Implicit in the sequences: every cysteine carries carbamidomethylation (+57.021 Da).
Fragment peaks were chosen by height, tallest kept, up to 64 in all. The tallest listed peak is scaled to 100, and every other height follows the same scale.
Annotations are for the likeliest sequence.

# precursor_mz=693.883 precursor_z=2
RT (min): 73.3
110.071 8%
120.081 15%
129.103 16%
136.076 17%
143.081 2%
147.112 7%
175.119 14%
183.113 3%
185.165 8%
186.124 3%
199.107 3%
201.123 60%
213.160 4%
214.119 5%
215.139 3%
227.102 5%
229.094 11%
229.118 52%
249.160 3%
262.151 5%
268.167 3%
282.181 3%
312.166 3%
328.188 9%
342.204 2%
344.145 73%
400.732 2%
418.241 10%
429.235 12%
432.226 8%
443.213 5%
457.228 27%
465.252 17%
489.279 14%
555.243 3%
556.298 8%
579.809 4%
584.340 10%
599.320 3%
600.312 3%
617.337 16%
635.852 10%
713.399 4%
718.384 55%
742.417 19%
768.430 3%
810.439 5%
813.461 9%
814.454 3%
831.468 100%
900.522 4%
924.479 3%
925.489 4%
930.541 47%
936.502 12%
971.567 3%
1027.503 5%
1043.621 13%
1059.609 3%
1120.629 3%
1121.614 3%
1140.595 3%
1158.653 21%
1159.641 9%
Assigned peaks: 175.119 y1, 262.151 y2, 418.241 y4, 489.279 y5, 617.337 y6, 718.384 y7, 831.468 y8, 930.541 y9, 1043.621 y10, 1158.653 y11, 229.118 b2, 344.145 b3, 457.228 b4, 556.298 b5, 600.312 y6-NH3, 813.461 y8-H2O, 201.123 a2, 429.235 a4, 185.165 int. LV-CO, 213.160 int. LV, 215.139 int. LT, 328.188 int. DLV, 342.204 int. IDL
Call: DIDLVLTQAGVSR
Match probability: 99%
Calculated mass: 1385.7514 Da
Backbone bonds with an ion: 10 of 12
Protein match: NAC-A/B domain-containing protein (A0A3Q7FMF3)
Protein positions: 279-291
Residues the ladder does not order: D1-I2, G10-V11

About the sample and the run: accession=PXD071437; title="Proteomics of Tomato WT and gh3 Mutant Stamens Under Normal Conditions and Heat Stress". Material from Solanum lycopersicum was analysed. Experimental condition: strain: Micro-Tom; material: stamens from 10 mm floral buds. Digestion of the proteins employed trypsin. The measurements were made on Q Exactive.